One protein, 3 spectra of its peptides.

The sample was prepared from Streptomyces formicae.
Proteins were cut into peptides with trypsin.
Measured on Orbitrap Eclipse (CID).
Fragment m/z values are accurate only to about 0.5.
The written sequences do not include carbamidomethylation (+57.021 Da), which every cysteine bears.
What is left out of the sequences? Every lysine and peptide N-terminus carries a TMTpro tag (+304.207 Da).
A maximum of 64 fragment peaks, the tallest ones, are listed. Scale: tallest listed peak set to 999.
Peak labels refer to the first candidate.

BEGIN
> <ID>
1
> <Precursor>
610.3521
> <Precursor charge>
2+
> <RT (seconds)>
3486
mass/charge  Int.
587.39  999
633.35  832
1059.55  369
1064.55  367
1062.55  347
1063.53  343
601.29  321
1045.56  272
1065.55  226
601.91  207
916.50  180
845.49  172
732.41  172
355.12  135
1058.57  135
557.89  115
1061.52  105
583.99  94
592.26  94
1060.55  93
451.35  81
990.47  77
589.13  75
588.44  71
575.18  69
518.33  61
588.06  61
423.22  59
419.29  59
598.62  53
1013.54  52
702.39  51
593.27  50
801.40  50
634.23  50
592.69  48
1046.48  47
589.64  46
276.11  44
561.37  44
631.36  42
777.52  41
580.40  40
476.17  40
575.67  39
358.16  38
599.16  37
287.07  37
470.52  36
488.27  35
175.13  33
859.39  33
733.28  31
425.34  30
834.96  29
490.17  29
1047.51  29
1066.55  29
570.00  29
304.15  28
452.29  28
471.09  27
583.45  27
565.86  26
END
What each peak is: 175.13 y1 +R; 304.15 y2 +E; 488.27 y4 +LA; 587.39 y5 +V; 702.39 y6 +D; 801.40 y7 +V; 419.29 b1 +N; 518.33 b2 +V; 633.35 b3 +D; 732.41 b4 +V; 845.49 b5 +L; 916.50 b6 +A; 1045.56 b7 +E; 287.07 y2-NH3; 358.16 y3-NH3; 601.29 precursor-H2O++; 634.23 b3 isotope; 733.28 b4 isotope; 1046.48 b7 isotope
Possible peptides: {"NVDVLAER": "confident"}

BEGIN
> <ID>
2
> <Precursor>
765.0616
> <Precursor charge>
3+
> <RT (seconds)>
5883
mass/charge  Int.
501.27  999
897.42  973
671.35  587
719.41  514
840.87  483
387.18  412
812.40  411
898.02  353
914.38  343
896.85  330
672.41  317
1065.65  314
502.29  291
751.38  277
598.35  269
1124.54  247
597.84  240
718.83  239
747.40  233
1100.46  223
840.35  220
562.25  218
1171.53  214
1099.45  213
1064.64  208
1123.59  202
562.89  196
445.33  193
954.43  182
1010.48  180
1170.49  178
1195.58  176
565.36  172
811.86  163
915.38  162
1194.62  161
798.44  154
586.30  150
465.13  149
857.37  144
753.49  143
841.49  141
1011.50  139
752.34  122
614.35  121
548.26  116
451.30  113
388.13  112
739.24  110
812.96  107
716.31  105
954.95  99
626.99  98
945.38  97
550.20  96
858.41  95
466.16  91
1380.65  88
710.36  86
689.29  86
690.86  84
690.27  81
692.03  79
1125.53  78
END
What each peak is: 387.18 y3 +PDR; 501.27 y4 +N; 614.35 y5 +I; 671.35 y6 +G; 857.37 y7 +W; 914.38 y8 +G; 1099.45 y10 +GQ; 550.20 y10++; 1170.49 y11 +A; 565.36 b2 +FL; 751.38 b3 +W; 1010.48 b6 +SGD; 1123.59 b7 +I; 1194.62 b8 +A; 718.83 b11++ +GQG; 812.40 b12++ +W; 840.87 b13++ +G; 896.85 b14++ +I; 954.43 b15++ +N; 1380.65 y13-H2O; 690.86 b10++ or y13-H2O++; 388.13 y3 isotope; 502.29 y4 isotope; 672.41 y6 isotope; 752.34 b3 isotope; 858.41 y7 isotope; 915.38 y8 isotope; 1011.50 b6 isotope
Possible peptides: {"FLWSGDIAGQGWGINPDR": "confident"}

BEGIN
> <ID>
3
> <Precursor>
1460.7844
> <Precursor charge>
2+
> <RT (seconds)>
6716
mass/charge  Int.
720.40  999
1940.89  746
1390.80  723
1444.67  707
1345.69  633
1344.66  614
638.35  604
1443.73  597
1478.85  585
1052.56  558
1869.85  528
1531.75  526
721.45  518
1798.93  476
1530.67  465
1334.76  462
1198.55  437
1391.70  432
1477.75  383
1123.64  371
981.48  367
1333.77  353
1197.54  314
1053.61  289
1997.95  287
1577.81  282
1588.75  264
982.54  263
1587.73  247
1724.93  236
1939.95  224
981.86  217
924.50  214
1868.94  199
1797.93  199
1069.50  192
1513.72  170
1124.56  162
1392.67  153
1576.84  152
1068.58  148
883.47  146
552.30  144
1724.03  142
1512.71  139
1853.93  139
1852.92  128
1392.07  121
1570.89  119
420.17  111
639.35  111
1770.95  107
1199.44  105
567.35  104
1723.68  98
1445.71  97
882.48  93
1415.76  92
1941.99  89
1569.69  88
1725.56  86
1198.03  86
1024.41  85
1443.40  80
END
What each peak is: 552.30 y2 +TK; 720.40 y4 +PA; 924.50 y6 +GF; 981.48 y7 +G; 1052.56 y8 +A; 1123.64 y9 +A; 1333.77 y11 +PL; 1390.80 y12 +G; 1477.75 y13 +S; 1576.84 y14 +V; 1724.03 y15 +F; 1852.92 y16 +E; 420.17 b1 +D; 567.35 b2 +F; 638.35 b3 +A; 882.48 b5 +PF; 1068.58 b6 +W; 1197.54 b7 +E; 1344.66 b8 +F; 1443.73 b9 +V; 1530.67 b10 +S; 1587.73 b11 +G; 1797.93 b13 +PL; 1868.94 b14 +A; 1939.95 b15 +A; 1512.71 b10-H2O; 1513.72 b10-NH3; 1569.69 b11-H2O; 1415.76 a9; 639.35 b3 isotope; 721.45 y4 isotope; 1053.61 y8 isotope; 1124.56 y9 isotope; 1345.69 b8 isotope; 1391.70 y12 isotope; 1531.75 b10 isotope; 1588.75 b11 isotope; 1853.93 y16 isotope
Possible peptides: {"DFAPFWEFVSGPLAAGGFPATK": "confident"}

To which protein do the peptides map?
Putative secreted alkaline phosphatase (KY5_0421, A0A291Q135).

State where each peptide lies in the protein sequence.
FLWSGDIAGQGWGINPDR (150-167), NVDVLAER (277-284), DFAPFWEFVSGPLAAGGFPATK (440-461).

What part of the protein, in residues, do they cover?
Of 526 residues, they cover 48 (9%).